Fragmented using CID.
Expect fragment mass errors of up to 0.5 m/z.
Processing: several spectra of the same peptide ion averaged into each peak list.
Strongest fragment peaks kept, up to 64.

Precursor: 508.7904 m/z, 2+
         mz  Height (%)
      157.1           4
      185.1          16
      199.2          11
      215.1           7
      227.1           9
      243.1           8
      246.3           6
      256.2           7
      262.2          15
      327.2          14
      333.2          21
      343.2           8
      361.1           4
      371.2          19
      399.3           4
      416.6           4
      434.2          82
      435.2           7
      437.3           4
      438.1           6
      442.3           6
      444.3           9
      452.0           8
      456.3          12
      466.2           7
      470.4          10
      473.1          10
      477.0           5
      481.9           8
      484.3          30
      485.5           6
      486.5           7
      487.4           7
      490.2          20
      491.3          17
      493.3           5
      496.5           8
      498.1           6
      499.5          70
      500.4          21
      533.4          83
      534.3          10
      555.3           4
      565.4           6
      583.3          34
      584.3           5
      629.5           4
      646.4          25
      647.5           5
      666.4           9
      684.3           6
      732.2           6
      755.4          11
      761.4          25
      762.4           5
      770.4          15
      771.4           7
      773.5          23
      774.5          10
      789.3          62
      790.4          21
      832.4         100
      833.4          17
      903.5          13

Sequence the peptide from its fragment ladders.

Precursor (2+) at m/z 508.7904: neutral mass 1015.566 Da.

Take water plus a proton (19.018) as the start and read the y series from the C-terminus:
y2 262.2: +243.2 = perhaps D + K/Q, or E + N, or G + W, or R + S (order unknown)
y3 333.2: +71.0 = A
y4 434.2: +101.0 = T
y5 533.4: +99.2 = V
y6 646.4: +113.0 = L/I
y7 761.4: +115.0 = D
y8 832.4: +71.0 = A
y9 903.5: +71.1 = A
Gap between the last y ion and the whole peptide (MH+): 113.1 = L/I

b series, reading in from the N-terminus, initial value a proton (1.007):
b2 185.1: +184.1 = perhaps A + L/I, or P + S (order unknown)
b3 256.2: +71.1 = A
b4 371.2: +115.0 = D
b5 484.3: +113.1 = L/I
b6 583.3: +99.0 = V
b7 684.3: +101.0 = T
b8 755.4: +71.1 = A
MH+ - H2O - last b ion: 243.2 = perhaps D + K/Q, or E + N, or G + W, or R + S (order unknown)

Combined: LAADLVTA{243.2}. These steps give only the mass of each gap. Leu and Ile weigh the same, so both are written L.

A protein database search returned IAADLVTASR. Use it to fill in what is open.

SR accounts for the 243.2 gap (calc. 243.133).
Whole peptide: calculated 1015.566 Da, measured 1015.566.

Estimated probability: 99%
Assignments:
ion	m/z
y2 +SR	262.2
y3 +A	333.2
y4 +T	434.2
y5 +V	533.4
y6 +L	646.4
y7 +D	761.4
y8 +A	832.4
y9 +A	903.5
b2 +IA	185.1
b3 +A	256.2
b4 +D	371.2
b5 +L	484.3
b6 +V	583.3
b7 +T	684.3
b8 +A	755.4
b5-H2O	466.2
b6-H2O	565.4
b7-H2O	666.4
a4	343.2
a5	456.3
precursor-H2O^2	499.5
y4+i	435.2
y5+i	534.3
b6+i	584.3
y6+i	647.5
y7+i	762.4
y8+i	833.4